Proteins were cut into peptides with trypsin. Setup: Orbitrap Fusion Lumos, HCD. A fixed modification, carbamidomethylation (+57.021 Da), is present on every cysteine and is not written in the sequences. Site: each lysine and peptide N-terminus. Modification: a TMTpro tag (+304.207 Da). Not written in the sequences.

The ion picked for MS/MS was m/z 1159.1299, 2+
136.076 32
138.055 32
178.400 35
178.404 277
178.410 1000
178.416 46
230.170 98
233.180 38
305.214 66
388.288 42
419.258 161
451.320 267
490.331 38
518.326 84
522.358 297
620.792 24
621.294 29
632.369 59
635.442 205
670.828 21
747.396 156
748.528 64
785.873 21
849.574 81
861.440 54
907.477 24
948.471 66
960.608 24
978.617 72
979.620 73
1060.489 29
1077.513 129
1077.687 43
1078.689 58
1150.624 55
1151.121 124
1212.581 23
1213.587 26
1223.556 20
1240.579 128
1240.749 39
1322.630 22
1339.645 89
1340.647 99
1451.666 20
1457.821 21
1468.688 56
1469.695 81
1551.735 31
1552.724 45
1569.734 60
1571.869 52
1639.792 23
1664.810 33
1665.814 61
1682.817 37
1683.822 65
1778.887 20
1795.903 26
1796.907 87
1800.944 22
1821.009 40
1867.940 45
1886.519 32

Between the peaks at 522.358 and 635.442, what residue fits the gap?
The residue matching the gap of 113.084 is leucine or isoleucine (L/I), residue mass 113.084.

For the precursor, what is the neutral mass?
2316.245 Da, where the mass equals 2 times (m/z − 1.00728).

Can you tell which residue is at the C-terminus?
Lysine, written K.

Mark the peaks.
immonium Y: 136.08
intact tag: 305.21
b(1): 419.26
y(1): 451.32
a(2): 490.33
b(2): 518.33
y(2): 522.36
b(3): 632.37
y(3): 635.44
b(4): 747.40
y(4): 748.53
y(5): 849.57
b(5): 861.44
b(6): 948.47
y(6)-H2O: 960.61
y(6): 978.62
y(6)+i: 979.62
b(7)-NH3: 1060.49
b(7): 1077.51
y(7): 1077.69
y(7)+i: 1078.69
precursor-NH3(2+): 1150.62
precursor-NH3(2+)+i: 1151.12
a(8): 1212.58
a(8)+i: 1213.59
b(8)-NH3: 1223.56
b(8): 1240.58
y(8): 1240.75
b(9)-NH3: 1322.63
b(9): 1339.65
b(9)+i: 1340.65
b(10)-NH3: 1451.67
b(10): 1468.69
b(10)+i: 1469.70
b(11)-H2O: 1551.74
b(11)-NH3: 1552.72
b(11): 1569.73
b(12)-H2O: 1664.81
b(12)-H2O+i: 1665.81
b(12): 1682.82
b(12)+i: 1683.82
b(13)-NH3: 1778.89
b(13): 1795.90

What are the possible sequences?
- NVNDNSEYVETIIAK - 99%

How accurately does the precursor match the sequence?
-0.3 ppm, based on a calculated m/z of 1159.1302.

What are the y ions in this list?
y1, y2, y3, y4, y5, y6, y7 and y8.

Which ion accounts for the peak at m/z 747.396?
The peak at m/z 747.396 comes from b(4), that is, the first 4 residues (NVND), charge 1+.

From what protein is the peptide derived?
26S proteasome non-ATPase regulatory subunit 1 (PSMD1, Q99460), residues 89 to 103.